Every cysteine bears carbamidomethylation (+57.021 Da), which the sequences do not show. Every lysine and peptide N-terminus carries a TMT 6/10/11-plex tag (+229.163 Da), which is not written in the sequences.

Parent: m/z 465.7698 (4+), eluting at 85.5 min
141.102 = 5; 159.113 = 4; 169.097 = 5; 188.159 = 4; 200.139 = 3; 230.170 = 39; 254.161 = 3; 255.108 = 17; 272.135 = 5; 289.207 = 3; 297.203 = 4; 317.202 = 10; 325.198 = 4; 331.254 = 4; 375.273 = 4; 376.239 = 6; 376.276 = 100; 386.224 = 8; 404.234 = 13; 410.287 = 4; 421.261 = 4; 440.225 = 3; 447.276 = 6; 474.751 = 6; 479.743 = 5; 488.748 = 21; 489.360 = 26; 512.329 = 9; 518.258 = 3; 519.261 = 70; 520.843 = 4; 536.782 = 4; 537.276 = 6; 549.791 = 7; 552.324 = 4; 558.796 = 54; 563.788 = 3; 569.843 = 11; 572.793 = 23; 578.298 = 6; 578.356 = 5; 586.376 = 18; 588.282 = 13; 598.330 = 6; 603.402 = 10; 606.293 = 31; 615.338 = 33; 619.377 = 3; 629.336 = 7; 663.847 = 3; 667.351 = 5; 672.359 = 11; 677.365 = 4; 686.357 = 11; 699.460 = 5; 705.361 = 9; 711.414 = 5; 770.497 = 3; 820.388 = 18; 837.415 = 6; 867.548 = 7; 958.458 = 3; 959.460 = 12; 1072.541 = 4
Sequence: SSDSVDRPALNLK
Reliability: 99%
Runners-up: nothing close
PTMs: only the fixed ones; Calculated mass: 1859.0518 Da; Mass error: -0.9 ppm; Intensity explained: 72%; Order taken from the database: none
Explained peaks:
141.102 = 5 [int. PA-CO]; 159.113 = 4 [?]; 169.097 = 5 [int. PA]; 188.159 = 4 [?]; 200.139 = 3 [?]; 230.170 = 39 [whole tag]; 254.161 = 3 [int. RP]; 255.108 = 17 [?]; 272.135 = 5 [int. DR]; 289.207 = 3 [a1]; 297.203 = 4 [?]; 317.202 = 10 [b1]; 325.198 = 4 [int. RPA]; 331.254 = 4 [?]; 375.273 = 4 [?]; 376.239 = 6 [a2]; 376.276 = 100 [y1]; 386.224 = 8 [b2-H2O]; 404.234 = 13 [b2]; 410.287 = 4 [?]; 421.261 = 4 [?]; 440.225 = 3 [int. DRPA]; 447.276 = 6 [?]; 474.751 = 6 [?]; 479.743 = 5 [b7-H2O++]; 488.748 = 21 [b7++]; 489.360 = 26 [y2]; 512.329 = 9 [y7-NH3++]; 518.258 = 3 [?]; 519.261 = 70 [b3]; 520.843 = 4 [y7++]; 536.782 = 4 [?]; 537.276 = 6 [b8++]; 549.791 = 7 [?]; 552.324 = 4 [?]; 558.796 = 54 [?]; 563.788 = 3 [b9-H2O++]; 569.843 = 11 [y8-NH3++]; 572.793 = 23 [b9++]; 578.298 = 6 [a4]; 578.356 = 5 [y8++]; 586.376 = 18 [y3-NH3]; 588.282 = 13 [b4-H2O]; 598.330 = 6 [?]; 603.402 = 10 [y3]; 606.293 = 31 [b4]; 615.338 = 33 [?]; 619.377 = 3 [y9-NH3++]; 629.336 = 7 [b10++]; 663.847 = 3 [?]; 667.351 = 5 [?]; 672.359 = 11 [?]; 677.365 = 4 [a5]; 686.357 = 11 [b11++]; 699.460 = 5 [y4-NH3]; 705.361 = 9 [b5]; 711.414 = 5 [?]; 770.497 = 3 [y5-NH3]; 820.388 = 18 [b6]; 837.415 = 6 [?]; 867.548 = 7 [y6-NH3]; 958.458 = 3 [?]; 959.460 = 12 [b7-NH3]; 1072.541 = 4 [?]

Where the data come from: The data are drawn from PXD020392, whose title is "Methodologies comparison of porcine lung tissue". organism=Sus scrofa domesticus. Lung proteins extracted by boiling in SDS/NP-40 lysis buffer, BCA and in-gel quantitation, TMT 11-plex labelling, peptide fractionation, Orbitrap LC-MS with MS2, SPS-MS3 or RTS-MS3 acquisition. Recorded for this sample: material: lung tissue; tmt mix: control and hydrogen sulfide inhalation lung samples; fraction: fraction 4. Proteins were digested with trypsin. The fragmentation method was HCD, and the measurements were made on Orbitrap Fusion Lumos.